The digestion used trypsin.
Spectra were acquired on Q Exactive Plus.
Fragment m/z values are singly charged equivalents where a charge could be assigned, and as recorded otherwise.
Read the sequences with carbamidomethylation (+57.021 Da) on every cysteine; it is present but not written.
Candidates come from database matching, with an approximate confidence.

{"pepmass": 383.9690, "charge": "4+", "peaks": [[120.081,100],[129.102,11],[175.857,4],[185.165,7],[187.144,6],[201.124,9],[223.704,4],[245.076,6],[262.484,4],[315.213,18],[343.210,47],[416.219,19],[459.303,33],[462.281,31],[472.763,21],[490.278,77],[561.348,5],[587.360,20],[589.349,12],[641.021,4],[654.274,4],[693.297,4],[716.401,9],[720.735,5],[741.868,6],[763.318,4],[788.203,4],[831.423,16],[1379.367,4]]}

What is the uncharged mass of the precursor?
1531.847 Da, where the mass equals 4 times (m/z − 1.00728).

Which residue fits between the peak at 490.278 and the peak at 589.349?
The step is 99.071; valine (V) has residue mass 99.068 and matches it.

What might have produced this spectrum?
RSVFVLDEQGKVR 99%

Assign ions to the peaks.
{"y4": 459.303, "y5": 587.360, "y6": 716.401, "y7": 831.423, "y7++": 416.219, "y8++": 472.763, "b3": 343.210, "b4": 490.278, "b5": 589.349, "a3": 315.213, "a4": 462.281, "a5": 561.348, "int(DE)": 245.076, "F immonium": 120.081}

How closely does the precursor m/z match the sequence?
Theoretical m/z 383.9690; mass error -0.1 ppm.

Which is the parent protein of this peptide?
Alkyl hydroperoxide reductase (NVIE_013750, A0A060HG58), residues 135 to 147.